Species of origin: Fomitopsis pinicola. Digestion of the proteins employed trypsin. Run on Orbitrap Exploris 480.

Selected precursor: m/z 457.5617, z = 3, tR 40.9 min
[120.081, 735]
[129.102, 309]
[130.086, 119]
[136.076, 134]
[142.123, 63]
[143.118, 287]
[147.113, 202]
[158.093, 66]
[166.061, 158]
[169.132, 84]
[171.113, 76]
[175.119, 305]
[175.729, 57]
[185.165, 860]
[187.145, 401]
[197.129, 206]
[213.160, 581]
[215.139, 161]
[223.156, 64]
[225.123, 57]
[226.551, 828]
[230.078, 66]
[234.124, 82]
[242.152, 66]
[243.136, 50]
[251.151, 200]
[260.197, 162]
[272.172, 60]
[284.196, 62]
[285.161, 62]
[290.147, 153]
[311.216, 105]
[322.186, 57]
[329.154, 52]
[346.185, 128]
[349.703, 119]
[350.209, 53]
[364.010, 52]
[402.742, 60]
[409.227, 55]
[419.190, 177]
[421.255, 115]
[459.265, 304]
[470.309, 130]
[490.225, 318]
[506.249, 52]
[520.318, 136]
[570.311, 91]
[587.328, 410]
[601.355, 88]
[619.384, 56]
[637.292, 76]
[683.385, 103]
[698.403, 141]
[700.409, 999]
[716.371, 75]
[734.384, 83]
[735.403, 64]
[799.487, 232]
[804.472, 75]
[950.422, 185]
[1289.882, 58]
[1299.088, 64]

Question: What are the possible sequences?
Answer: GLLHPDTFAEDR
Probability: 0.99
Alternatives: none

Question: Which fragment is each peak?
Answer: 120.08 -> Imm-F | 490.23 -> y4 | 175.12 -> y1 | 143.12 -> a2 | 950.42 -> y8 | 419.19 -> y3 | 290.15 -> y2 | 421.26 -> b4 | 734.38 -> b7 | 637.29 -> y5 | 171.11 -> b2 | 716.37 -> b7-H2O | 158.09 -> y1-NH3 | 284.20 -> b3
Another precursor seems to contribute: IVIQLNGR (2+), giving 213.16 -> b2 | 346.19 -> y3 | 459.27 -> y4 | 587.33 -> y5 | 700.41 -> y6